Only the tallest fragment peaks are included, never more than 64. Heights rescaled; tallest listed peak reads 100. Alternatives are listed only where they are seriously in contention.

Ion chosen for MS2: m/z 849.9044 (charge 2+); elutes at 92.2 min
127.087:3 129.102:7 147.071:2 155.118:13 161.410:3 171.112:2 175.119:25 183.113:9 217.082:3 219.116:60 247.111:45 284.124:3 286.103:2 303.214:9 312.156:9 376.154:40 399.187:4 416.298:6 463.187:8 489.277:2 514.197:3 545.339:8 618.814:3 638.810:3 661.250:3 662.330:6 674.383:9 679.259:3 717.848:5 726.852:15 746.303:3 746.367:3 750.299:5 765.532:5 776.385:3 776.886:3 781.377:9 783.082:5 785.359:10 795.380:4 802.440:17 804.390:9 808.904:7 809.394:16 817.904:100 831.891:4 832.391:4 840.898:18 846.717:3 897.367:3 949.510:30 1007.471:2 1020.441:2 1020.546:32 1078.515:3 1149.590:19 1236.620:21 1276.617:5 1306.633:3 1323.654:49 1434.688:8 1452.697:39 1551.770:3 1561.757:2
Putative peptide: M(+15.99)VESSEAFQEELKR, 99%
PTMs: oxidation on M1 | Elemental formula: C71H115N19O27S | Calculated monoisotopic mass: 1697.7931 Da | Error: +0.7 ppm | Share of listed intensity explained: 82% | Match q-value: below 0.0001 | Protein: Brahma-associated protein 111kD (Bap111, Q9BIW6) | Protein's organism: Drosophila melanogaster | Order not fixed by the main ion series: none
Assignments: 175.12 = y1; 303.21 = y2; 416.30 = y3; 545.34 = y4; 674.38 = y5; 802.44 = y6; 949.51 = y7; 1020.55 = y8; 1149.59 = y9; 1236.62 = y10; 618.81 = y10++; 1323.65 = y11; 662.33 = y11++; 1452.70 = y12; 726.85 = y12++; 1551.77 = y13; 776.39 = y13++; 247.11 = b2; 376.15 = b3; 463.19 = b4; 679.26 = b6; 750.30 = b7; 897.37 = b8; 1306.63 = y11-NH3; 1434.69 = y12-H2O; 717.85 = y12-H2O++; 183.11 = b2-CH4SO; 312.16 = b3-CH4SO; 399.19 = b4-CH4SO; 661.25 = b6-H2O; 219.12 = a2; 817.90 = precursor-CH4SO++; 840.90 = precursor-H2O++; 217.08 = internal ES; 776.89 = y13++ 13C

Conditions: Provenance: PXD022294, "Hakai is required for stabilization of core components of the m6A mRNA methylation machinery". Sample species: Drosophila melanogaster. Recorded for this sample: strain: S2R+; material: cells; genotype: control knockdown (lacZ dsRNA). Cleaved with trypsin. Data were collected with HCD fragmentation on Q Exactive Plus.